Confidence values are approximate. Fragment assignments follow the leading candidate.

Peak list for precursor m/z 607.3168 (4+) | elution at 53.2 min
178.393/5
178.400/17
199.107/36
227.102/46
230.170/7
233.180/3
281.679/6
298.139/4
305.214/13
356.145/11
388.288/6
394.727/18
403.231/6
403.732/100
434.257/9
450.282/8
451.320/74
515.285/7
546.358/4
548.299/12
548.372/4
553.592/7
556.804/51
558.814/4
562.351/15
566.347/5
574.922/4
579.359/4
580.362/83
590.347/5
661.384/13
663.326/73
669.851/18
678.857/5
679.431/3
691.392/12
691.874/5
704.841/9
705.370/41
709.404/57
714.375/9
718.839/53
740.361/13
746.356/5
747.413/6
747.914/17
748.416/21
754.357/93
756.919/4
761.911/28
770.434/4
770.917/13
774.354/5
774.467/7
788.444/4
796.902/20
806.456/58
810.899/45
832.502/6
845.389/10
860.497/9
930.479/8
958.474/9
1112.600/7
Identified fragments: internal-PE-CO 199.107, internal-PE 227.102, y2-H2O(2+) 281.679, internal-PEA 298.139, intact tag 305.214, internal-PEE 356.145, y4-H2O(2+) 394.727, y4(2+) 403.732, b1 434.257, y1 451.320, b6(2+) 515.285, b2 548.299, b7-H3PO4(2+) 556.804, y2-H2O 562.351, y2 580.362, b3 663.326, b9-H3PO4(2+) 669.851, y3-H2O 691.392, b10-H3PO4(2+) 705.370, y3 709.404, b9(2+) 718.839, b10(2+) 754.357, b11-H3PO4(2+) 761.911, internal-PLRT[+79.9663]PE 774.354, y4-H2O 788.444, y4 806.456, b11(2+) 810.899, b7-H3PO4 1112.600
Candidates, best first:
#1 [+304.2071]-ENDPLRT[+79.9663]PEALPEEK[+304.2071] (prob. 99%)
Mods: a TMTpro tag on the N-terminus, phosphorylation on T7 and a TMTpro tag on K15; Chemical formula: C90[13C]14H171N22[15N]4O37P; Monoisotopic mass: 2425.2387 Da; Cleavages seen: 10 of 14; Protein match: Zinc finger C3H1 domain-containing protein (ZFC3H1, O60293); Residues: 760-774

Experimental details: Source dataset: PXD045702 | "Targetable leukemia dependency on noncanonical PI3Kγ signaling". The analysed material came from Homo sapiens. Sample conditions: extract: phosphopeptide enrichment (Fe-NTA). enzyme=trypsin. For these measurements the instrument was Orbitrap Fusion Lumos and fragmentation was done by HCD.